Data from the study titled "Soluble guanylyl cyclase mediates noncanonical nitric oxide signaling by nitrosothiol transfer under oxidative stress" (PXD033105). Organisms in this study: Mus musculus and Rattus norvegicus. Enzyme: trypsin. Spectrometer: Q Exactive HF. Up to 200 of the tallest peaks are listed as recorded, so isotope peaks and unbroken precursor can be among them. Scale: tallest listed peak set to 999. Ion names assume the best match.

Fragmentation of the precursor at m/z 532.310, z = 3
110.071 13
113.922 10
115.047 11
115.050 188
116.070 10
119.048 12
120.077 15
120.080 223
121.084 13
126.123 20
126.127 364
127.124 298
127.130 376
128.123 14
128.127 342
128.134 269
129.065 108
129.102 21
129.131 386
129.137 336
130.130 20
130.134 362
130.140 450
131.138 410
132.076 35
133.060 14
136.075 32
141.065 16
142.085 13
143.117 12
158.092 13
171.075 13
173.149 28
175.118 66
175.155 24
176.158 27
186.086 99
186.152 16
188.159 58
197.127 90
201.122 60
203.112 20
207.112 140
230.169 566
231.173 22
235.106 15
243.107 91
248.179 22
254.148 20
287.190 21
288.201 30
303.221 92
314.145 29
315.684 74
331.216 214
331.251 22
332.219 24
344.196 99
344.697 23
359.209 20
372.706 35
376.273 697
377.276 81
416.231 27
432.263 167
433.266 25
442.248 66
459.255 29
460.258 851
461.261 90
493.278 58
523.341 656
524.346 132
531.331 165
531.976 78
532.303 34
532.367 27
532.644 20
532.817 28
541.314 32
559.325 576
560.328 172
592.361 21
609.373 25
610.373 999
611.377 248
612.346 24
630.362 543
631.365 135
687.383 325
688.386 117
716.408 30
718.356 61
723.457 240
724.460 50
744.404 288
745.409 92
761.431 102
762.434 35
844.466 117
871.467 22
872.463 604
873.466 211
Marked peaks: 376.273 y1, 523.341 y2, 610.373 y3, 723.457 y4, 331.216 b1, 460.258 b2, 559.325 b3, 630.362 b4, 687.383 b5, 744.404 b6, 872.463 b7, 592.361 y3-H2O, 442.248 b2-H2O, 541.314 b3-H2O, 612.346 b4-H2O, 303.221 a1, 432.263 a2, 716.408 a6, 844.466 a7, 115.050 internal GG, 129.065 internal AG, 158.092 internal GQ-CO, 186.086 internal GQ, 201.122 internal LS, 207.112 internal SF-CO, 235.106 internal SF, 243.107 internal GGQ, 314.145 internal AGGQ, 120.080 imm F, 230.169 whole tag, 126.123 reporter, 126.127 reporter, 127.124 reporter, 127.130 reporter, 128.123 reporter, 128.127 reporter, 128.134 reporter, 129.131 reporter, 129.137 reporter, 130.130 reporter, 130.134 reporter, 130.140 reporter, 131.138 reporter, 121.084 imm F isotope, 231.173 whole tag isotope, 332.219 b1 isotope, 377.276 y1 isotope, 433.266 a2 isotope, 461.261 b2 isotope, 524.346 y2 isotope, 560.328 b3 isotope, 611.377 y3 isotope, 631.365 b4 isotope, 688.386 b5 isotope, 724.460 y4 isotope, 745.409 b6 isotope, 873.466 b7 isotope
Candidates:
1. (tmt)-TQ(deam)VAGGQLSFK(tmt) | very high
PTMs: a TMT 6/10/11-plex tag on the N-terminus, deamidation on Q2 and a TMT 6/10/11-plex tag on K11 | Formula: C66[13C]8H121N15[15N]2O21 | Neutral mass: 1593.908 Da | Order not shown by the fragments: none